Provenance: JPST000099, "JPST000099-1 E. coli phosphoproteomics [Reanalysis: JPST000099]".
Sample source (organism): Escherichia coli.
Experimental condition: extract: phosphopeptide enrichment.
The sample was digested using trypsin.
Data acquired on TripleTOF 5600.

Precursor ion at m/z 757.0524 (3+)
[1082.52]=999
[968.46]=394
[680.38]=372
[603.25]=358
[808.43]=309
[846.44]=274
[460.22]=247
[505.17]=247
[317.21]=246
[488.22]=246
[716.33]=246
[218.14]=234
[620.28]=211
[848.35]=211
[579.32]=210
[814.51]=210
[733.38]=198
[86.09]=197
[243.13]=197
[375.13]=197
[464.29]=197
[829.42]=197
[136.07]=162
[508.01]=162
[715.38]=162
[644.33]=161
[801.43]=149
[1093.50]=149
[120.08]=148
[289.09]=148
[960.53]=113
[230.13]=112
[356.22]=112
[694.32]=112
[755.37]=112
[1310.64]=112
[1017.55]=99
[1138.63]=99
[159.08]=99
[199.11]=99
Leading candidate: IDGNYGIILEVNC[Carbamidomethyl]QTDFVAK [fairly confident, 90%]
Modifications: carbamidomethylation on C13; Chemical formula: C100H157N25O33S; Monoisotopic mass: 2268.1096 Da; Intensity explained: 47%; Cleavages seen: 9 of 19; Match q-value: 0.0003; Taxon: Escherichia coli; Observed mass: 2268.135 Da
Interpreted peaks:
[1082.52]=999 [y9]
[968.46]=394 [y8]
[680.38]=372 [?]
[603.25]=358 [b6-NH3]
[808.43]=309 [y7]
[846.44]=274 [b8]
[460.22]=247 [?]
[505.17]=247 [?]
[317.21]=246 [y3]
[488.22]=246 [?]
[716.33]=246 [b7-NH3]
[218.14]=234 [?]
[620.28]=211 [b6]
[848.35]=211 [?]
[579.32]=210 [y5]
[814.51]=210 [?]
[733.38]=198 [?]
[86.09]=197 [?]
[243.13]=197 [?]
[375.13]=197 [?]
[464.29]=197 [y4]
[829.42]=197 [b8-NH3]
[136.07]=162 [imm. Y]
[508.01]=162 [?]
[715.38]=162 [?]
[644.33]=161 [?]
[801.43]=149 [?]
[1093.50]=149 [?]
[120.08]=148 [?]
[289.09]=148 [?]
[960.53]=113 [?]
[230.13]=112 [?]
[356.22]=112 [int(ILE)]
[694.32]=112 [?]
[755.37]=112 [?]
[1310.64]=112 [y11]
[1017.55]=99 [?]
[1138.63]=99 [?]
[159.08]=99 [?]
[199.11]=99 [?]